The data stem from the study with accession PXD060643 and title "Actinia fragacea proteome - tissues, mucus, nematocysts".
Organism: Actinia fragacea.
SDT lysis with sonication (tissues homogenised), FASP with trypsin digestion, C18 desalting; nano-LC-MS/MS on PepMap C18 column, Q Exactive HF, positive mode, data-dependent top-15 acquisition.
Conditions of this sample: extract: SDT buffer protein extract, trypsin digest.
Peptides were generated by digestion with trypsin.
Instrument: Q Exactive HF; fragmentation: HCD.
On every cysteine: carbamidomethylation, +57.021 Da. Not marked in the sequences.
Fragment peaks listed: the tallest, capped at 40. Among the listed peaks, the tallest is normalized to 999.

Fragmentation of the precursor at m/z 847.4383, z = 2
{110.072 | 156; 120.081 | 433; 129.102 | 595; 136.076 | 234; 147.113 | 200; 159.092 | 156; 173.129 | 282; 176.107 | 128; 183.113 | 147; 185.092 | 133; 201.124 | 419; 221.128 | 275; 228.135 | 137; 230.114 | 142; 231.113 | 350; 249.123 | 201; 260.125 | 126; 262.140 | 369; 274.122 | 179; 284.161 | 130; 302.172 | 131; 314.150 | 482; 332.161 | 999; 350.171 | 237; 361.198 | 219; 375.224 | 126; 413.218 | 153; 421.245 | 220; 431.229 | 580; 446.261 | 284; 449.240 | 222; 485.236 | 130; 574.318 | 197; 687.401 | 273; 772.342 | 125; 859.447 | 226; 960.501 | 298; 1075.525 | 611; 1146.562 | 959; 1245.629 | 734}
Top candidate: FTTVVADTGDIQAIDK (confidence 99%)
Modifications: none
Molecular formula: C74H120N18O27
Calculated monoisotopic mass: 1692.8570 Da
Precursor mass error: +3.0 ppm
Bonds covered: 13 of 15
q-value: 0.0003
From protein: Transaldolase (LOC116300238, A0A6P8IA19)
Position in protein: 11-26
Residues whose order the peaks leave open: F1-T2, G9-D10
Fragment ions: 332.161 is b3-H2O; 1146.562 is y11; 1245.629 is y12; 1075.525 is y10; 129.102 is y1-H2O; 431.229 is b4-H2O; 120.081 is imm F; 201.124 is int TV; 262.140 is y2; 231.113 is b2-H2O; 960.501 is y9; 446.261 is y4; 173.129 is int TV-CO; 221.128 is a2; 687.401 is y6; 350.171 is b3; 859.447 is y8; 449.240 is b4; 421.245 is a4; 249.123 is b2; 147.113 is y1; 574.318 is y5; 183.113 is int TV-H2O; 302.172 is int TTV; 284.161 is int TTV-H2O; 375.224 is y3